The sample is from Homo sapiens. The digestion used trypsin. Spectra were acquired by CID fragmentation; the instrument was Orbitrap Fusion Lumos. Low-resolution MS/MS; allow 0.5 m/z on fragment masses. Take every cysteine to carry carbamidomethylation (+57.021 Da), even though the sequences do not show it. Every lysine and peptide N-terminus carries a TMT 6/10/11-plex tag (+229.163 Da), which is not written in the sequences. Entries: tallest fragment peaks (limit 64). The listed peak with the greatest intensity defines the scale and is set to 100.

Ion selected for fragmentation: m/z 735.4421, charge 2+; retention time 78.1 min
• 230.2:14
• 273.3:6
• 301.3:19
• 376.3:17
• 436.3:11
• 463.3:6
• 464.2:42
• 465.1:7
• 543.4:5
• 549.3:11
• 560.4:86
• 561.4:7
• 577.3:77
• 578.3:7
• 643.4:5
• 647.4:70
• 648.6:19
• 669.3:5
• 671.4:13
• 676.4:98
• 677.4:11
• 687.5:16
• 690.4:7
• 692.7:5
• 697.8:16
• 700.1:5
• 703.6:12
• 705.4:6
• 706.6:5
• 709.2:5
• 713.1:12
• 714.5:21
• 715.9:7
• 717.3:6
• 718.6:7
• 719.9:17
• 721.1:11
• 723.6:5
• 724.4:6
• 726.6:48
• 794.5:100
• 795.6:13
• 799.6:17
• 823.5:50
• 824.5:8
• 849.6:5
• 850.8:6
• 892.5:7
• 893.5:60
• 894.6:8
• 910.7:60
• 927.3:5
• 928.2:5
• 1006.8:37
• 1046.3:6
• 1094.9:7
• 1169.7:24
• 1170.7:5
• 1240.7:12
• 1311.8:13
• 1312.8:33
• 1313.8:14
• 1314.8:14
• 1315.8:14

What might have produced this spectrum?
AYLVFSPSK, probability 99%

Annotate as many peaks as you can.
a1+	273.3
b1+	301.3
y1+	376.3
a2+	436.3
y2+	463.3
b2+	464.2
b2+ isotope	465.1
y3-NH3+	543.4
a3+	549.3
y3+	560.4
y3+ isotope	561.4
b3+	577.3
b3+ isotope	578.3
y4+	647.4
b4+	676.4
b4+ isotope	677.4
prec-H2O++	726.6
y5+	794.5
y5+ isotope	795.6
b5+	823.5
b5+ isotope	824.5
b6-H2O+	892.5
y6+	893.5
y6+ isotope	894.6
b6+	910.7
y7+	1006.8
y8+	1169.7
y8+ isotope	1170.7

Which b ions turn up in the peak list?
b1, b2, b3, b4, b5 and b6.

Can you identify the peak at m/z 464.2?
You are looking at b2+ at m/z 464.2, which corresponds to the first 2 residues (AY), charge 1+.